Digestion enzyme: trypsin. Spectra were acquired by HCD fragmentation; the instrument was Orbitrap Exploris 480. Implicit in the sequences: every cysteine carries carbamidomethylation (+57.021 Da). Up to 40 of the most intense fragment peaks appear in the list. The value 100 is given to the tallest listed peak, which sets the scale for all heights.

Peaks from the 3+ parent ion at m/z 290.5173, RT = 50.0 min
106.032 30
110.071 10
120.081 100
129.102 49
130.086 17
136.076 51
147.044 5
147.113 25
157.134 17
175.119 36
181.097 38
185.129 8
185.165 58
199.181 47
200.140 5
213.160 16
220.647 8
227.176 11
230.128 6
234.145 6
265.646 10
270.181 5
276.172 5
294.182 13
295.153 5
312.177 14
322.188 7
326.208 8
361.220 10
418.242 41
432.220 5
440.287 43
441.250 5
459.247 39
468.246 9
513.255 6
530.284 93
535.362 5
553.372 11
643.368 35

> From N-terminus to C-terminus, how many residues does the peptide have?
Length: 7 residues.

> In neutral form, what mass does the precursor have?
Applying (m/z − 1.00728) × 3 yields 868.530 Da.

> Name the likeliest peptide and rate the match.
IILAFHR [0.99]

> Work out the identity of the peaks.
mz,ion
110.071,immonium H
120.081,immonium F
157.134,int(LA-CO)
175.119,y1
185.129,int(LA)
199.181,a2
227.176,b2
230.128,y3^2+
265.646,y4^2+
295.153,y2-NH3
312.177,y2
322.188,y5^2+
459.247,y3
513.255,y4-NH3
530.284,y4
643.368,y5

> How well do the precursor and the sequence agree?
Referenced to the computed m/z of 290.5167, the error is +2.0 ppm.

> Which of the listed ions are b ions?
b2.